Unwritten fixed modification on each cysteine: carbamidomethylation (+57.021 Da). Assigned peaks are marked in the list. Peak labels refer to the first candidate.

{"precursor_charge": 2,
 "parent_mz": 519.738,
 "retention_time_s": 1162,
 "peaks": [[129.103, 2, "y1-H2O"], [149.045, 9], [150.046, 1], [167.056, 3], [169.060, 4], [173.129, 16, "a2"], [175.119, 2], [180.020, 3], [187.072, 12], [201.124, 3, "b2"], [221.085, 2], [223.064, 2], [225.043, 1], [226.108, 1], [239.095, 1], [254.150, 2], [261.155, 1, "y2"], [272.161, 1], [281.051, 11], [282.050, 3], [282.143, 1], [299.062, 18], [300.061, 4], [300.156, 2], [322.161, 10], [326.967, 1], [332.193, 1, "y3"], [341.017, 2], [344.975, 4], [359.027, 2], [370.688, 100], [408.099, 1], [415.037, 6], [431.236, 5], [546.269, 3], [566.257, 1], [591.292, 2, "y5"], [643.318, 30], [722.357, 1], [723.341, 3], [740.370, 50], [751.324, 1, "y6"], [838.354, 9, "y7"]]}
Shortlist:
1) SISCCVANK (likely, 80%)
2) other (unlikely, 20%)
Observed mass: 1037.461 Da

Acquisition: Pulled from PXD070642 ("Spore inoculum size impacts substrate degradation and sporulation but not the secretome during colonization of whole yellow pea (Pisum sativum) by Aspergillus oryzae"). Species listed for the study: Lathyrus oleraceus and Aspergillus oryzae RIB40. The digesting enzyme was trypsin. Acquisition was done on Orbitrap Exploris 480.